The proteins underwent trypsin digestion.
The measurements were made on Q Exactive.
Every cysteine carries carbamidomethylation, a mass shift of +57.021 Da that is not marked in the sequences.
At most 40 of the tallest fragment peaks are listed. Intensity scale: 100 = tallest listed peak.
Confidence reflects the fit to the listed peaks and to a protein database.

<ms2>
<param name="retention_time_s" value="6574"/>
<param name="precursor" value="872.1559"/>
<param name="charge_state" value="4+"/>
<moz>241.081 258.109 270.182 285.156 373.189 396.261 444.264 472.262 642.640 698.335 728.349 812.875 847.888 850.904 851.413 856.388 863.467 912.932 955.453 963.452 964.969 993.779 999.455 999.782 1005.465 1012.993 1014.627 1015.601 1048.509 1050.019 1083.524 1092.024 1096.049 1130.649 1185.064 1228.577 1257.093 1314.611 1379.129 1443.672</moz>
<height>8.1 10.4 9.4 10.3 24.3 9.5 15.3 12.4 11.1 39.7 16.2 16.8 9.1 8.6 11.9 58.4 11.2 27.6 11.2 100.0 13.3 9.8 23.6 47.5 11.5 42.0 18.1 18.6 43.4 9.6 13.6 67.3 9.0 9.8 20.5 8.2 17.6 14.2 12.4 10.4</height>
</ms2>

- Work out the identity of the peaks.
  698.34 y11(2+)
812.88 y13(2+)
856.39 y14(2+)
912.93 y15(2+)
963.45 y16(2+)
642.64 y16(3+)
1012.99 y17(2+)
1048.51 y18(2+)
1092.02 y19(2+)
728.35 y19(3+)
1185.06 y20(2+)
1228.58 y21(2+)
1257.09 y22(2+)
1314.61 y23(2+)
1379.13 y24(2+)
1005.47 y26(3+)
373.19 b4
472.26 b5
847.89 y14-NH3(2+)
1083.52 y19-NH3(2+)
444.26 a5
258.11 internal QE
270.18 internal LGV
285.16 internal GVQ

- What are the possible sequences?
  AMLGVQEEDGSWSAVTLSNDHNAQNERELER 0.99

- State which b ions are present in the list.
  b4 and b5.

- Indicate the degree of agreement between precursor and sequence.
  The theoretical m/z is 872.1551, which gives an error of +0.9 ppm.

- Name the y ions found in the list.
  y11, y13, y14, y15, y16, y17, y18, y19, y20, y21, y22, y23, y24 and y26.

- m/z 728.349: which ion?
  The ion at m/z 728.349 is y19(3+), corresponding to the last 19 residues (SAVTLSNDHNAQNERELER), charge 3+.